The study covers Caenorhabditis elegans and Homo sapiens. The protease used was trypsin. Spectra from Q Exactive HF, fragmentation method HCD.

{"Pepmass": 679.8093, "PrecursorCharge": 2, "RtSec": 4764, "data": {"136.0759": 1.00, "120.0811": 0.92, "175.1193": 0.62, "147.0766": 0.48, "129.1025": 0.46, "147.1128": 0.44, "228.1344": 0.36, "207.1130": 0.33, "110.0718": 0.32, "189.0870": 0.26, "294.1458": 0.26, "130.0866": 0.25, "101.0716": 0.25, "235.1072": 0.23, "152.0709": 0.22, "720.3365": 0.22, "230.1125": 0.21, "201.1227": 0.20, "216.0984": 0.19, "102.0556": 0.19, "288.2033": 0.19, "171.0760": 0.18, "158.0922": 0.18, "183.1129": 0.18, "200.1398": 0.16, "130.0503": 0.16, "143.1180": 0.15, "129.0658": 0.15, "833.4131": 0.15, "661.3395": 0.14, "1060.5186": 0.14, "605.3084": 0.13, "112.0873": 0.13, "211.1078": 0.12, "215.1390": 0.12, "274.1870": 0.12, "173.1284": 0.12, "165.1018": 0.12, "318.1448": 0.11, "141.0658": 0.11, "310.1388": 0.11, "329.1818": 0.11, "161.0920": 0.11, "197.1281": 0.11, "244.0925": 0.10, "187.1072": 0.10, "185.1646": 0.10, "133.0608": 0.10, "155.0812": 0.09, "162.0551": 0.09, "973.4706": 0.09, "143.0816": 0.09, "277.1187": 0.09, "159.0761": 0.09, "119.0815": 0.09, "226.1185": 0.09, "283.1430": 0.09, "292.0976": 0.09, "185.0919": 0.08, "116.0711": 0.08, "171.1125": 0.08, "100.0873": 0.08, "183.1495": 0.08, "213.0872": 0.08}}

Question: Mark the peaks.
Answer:
175.1193,y1 +R
274.1870,y2 +V
605.3084,y5 +AME
720.3365,y6 +D
833.4131,y7 +L
235.1072,b2 +YA
158.0922,y1-17
973.4706,y9-64
207.1130,a2
294.1458,a3
216.0984,ASG internal
292.0976,SGM[Oxidation] internal
102.0556,E immonium
112.0873,R-17 immonium
136.0759,Y immonium

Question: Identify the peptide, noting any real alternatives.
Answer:
1. YASGM[Oxidation]LDAMEVR: very strong

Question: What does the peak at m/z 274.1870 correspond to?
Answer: The ion at m/z 274.1870 is y2, corresponding to the last 2 residues (VR), charge 1+.

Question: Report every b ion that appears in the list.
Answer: b2.

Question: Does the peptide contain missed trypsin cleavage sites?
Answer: It has none.